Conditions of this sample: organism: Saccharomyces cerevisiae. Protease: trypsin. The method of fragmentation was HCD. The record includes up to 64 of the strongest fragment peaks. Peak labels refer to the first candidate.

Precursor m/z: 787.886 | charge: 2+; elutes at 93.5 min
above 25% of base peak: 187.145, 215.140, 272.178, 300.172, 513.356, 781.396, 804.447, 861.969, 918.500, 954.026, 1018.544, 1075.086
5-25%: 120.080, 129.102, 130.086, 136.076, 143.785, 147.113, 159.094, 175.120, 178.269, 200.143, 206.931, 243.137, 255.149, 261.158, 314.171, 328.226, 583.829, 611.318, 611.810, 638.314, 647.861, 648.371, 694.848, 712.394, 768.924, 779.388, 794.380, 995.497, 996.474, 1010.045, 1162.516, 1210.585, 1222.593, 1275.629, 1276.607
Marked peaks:
147.113 y1 +K
261.158 y2 +N
781.396 y6
1162.516 y9 +EDH
638.314 y10^2 +L
694.848 y11^2 +L
300.172 b2 +WL
794.380 b6
129.102 y1-H2O
130.086 y1-NH3
272.178 a2
120.080 immonium F
159.094 immonium W
Putative peptide: WLLEDHPEFFNK, probability 0.99
Modified residues: none | Bond coverage: 6 of 11 | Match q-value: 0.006 | Precursor neutral mass: 1573.757 Da | Order not fixed by the main ion series: E4-H6, P7-F10